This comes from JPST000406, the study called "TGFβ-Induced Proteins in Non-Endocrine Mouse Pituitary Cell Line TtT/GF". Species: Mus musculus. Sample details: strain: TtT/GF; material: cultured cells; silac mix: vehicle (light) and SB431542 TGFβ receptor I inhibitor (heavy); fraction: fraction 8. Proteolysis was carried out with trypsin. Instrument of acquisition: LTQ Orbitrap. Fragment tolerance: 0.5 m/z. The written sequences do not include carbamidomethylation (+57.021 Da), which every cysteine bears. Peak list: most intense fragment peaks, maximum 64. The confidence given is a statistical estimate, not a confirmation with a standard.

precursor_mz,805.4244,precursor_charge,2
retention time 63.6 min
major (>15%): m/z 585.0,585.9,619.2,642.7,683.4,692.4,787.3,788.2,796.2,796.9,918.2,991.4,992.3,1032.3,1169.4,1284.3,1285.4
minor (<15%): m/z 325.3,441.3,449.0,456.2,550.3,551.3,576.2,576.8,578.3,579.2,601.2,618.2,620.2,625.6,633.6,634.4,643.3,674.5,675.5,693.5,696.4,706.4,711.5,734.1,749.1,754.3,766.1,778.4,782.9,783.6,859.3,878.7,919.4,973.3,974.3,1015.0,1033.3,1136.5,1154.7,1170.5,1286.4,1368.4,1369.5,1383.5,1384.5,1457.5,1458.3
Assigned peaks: 325.3 is y3, 456.2 is y4, 619.2 is y5, 734.1 is y6, 918.2 is y8, 1032.3 is y9, 1169.4 is y10, 585.0 is y10^2+, 1284.3 is y11, 642.7 is y11^2+, 1383.5 is y12, 749.1 is y13^2+, 441.3 is b4, 578.3 is b5, 991.4 is b9, 1285.4 is b11, 1457.5 is b13, 601.2 is y5-H2O, 683.4 is y12-H2O^2+, 859.3 is b8-NH3, 973.3 is b9-H2O, 1136.5 is b10-H2O, 1368.4 is b12-H2O, 550.3 is a5, 692.4 is b6 or y12^2+, 787.3 is b7-H2O or y7-H2O, 796.2 is precursor-H2O^2+, 620.2 is y5 13C, 992.3 is b9 13C, 1033.3 is y9 13C, 1170.5 is y10 13C, 1286.4 is b11 13C, 1384.5 is y12 13C, 1458.3 is b13 13C
Ranked matches:
1. LIVDHNIADYMTAK[+6.0201], very strong
Mods: a heavy SILAC label on K14; Formula: C65[13C]6H114N18O22S; Calculated mass: 1608.8277 Da; Mass error: +4.1 ppm; Bond coverage: 11 of 13; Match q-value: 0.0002; Protein: Pre-mRNA-processing-splicing factor 8 (Prpf8, Q99PV0); Residues: 999-1012; Residues the ladder does not order: I7-A8, T12-A13